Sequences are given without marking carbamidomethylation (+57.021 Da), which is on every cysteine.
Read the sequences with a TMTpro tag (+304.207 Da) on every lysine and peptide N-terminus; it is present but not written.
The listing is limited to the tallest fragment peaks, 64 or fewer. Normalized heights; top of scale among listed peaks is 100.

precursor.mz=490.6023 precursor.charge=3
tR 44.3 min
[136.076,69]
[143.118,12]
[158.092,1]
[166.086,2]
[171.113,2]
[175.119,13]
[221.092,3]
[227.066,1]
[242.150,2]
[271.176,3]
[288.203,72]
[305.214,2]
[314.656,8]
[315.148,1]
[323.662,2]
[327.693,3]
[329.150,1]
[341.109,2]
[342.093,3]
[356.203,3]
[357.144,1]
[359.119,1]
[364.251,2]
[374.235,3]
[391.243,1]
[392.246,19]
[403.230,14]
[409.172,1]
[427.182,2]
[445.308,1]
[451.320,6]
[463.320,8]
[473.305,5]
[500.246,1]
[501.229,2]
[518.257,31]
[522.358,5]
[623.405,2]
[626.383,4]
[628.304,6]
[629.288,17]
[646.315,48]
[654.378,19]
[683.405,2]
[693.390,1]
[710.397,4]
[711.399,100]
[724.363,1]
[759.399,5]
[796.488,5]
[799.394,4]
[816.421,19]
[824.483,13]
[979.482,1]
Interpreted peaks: Imm-Y = 136.076 | internal GL-CO = 143.118 | y1-NH3 = 158.092 | internal GL = 171.113 | y1 = 175.119 | internal YG = 221.092 | internal LQ = 242.150 | y2-NH3 = 271.176 | y2 = 288.203 | cleaved tag = 305.214 | y5-H2O^2 = 314.656 | y5-NH3^2 = 315.148 | y5^2 = 323.662 | internal QN(+0.98)D = 359.119 | a1 = 364.251 | b1 = 392.246 | y3 = 403.230 | a2 = 463.320 | b2-H2O = 473.305 | y4-H2O = 500.246 | y4-NH3 = 501.229 | y4 = 518.257 | a3 = 626.383 | y5-H2O = 628.304 | y5-NH3 = 629.288 | y5 = 646.315 | b3 = 654.378 | a4 = 683.405 | b4-H2O = 693.390 | b4 = 711.399 | y6 = 759.399 | a5 = 796.488 | y7-NH3 = 799.394 | y7 = 816.421 | b5 = 824.483 | y8 = 979.482
Proposed peptides:
#1 SVYGLQN(+0.98)DIR [99%]
Mods: deamidation on N7
Calculated mass: 1468.7846 Da
Matched intensity: 93%
Bond coverage: 9 of 9
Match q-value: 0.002
Protein's organism: Mus musculus

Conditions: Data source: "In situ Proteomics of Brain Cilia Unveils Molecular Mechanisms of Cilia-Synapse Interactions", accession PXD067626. organism=Mus musculus. Cleavage enzyme: trypsin. The spectra were recorded with HCD fragmentation.